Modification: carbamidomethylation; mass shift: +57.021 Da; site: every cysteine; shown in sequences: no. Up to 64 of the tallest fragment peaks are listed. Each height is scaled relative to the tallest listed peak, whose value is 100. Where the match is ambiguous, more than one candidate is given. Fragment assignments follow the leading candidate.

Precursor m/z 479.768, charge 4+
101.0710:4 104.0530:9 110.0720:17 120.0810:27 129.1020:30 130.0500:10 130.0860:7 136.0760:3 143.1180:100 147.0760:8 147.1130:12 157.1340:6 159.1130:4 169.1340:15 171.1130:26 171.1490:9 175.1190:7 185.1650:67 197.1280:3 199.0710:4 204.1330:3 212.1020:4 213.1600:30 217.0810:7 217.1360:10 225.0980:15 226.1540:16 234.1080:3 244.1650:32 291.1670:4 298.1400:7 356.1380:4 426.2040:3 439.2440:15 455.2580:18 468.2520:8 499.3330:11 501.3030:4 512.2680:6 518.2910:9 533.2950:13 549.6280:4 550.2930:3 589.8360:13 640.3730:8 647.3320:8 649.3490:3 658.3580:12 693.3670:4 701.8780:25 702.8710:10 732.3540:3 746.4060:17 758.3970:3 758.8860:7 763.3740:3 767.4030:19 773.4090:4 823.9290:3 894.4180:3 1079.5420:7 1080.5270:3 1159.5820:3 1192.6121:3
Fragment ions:
y1: 147.1130
y2: 244.1650
y4: 455.2580
y6: 640.3730
y10^2+: 533.2950
y11^2+: 589.8360
y12^2+: 658.3580
y12^3+: 439.2440
y13^2+: 701.8780
y13^3+: 468.2520
y14^2+: 767.4030
y15^2+: 823.9290
y15^3+: 549.6280
b2: 171.1130
y1-18: 129.1020
y1-17: 130.0860
y2-18: 226.1540
y12-18^2+: 649.3490
y13-17^2+: 693.3670
y14-18^2+: 758.3970
y14-17^2+: 758.8860
a2: 143.1180
internal-VL-28: 185.1650
internal-PN: 212.1020
internal-VL: 213.1600
internal-SH: 225.0980
internal-MSH: 356.1380
immonium M: 104.0530
immonium H: 110.0720
Putative peptide: AVVLMSHLGRPDGKPNPK (firm, 99%)
Formula: C84H142N26O23S
Explained intensity: 69%
Bonds covered: 11 of 17
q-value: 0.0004
Source protein: Phosphoglycerate kinase (pgk-1, P38667)
Protein positions: 58-75
Precursor neutral mass: 1915.043 Da

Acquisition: Sampled organism(s): Neurospora crassa. Enzyme: trypsin. The instrument used was Q Exactive.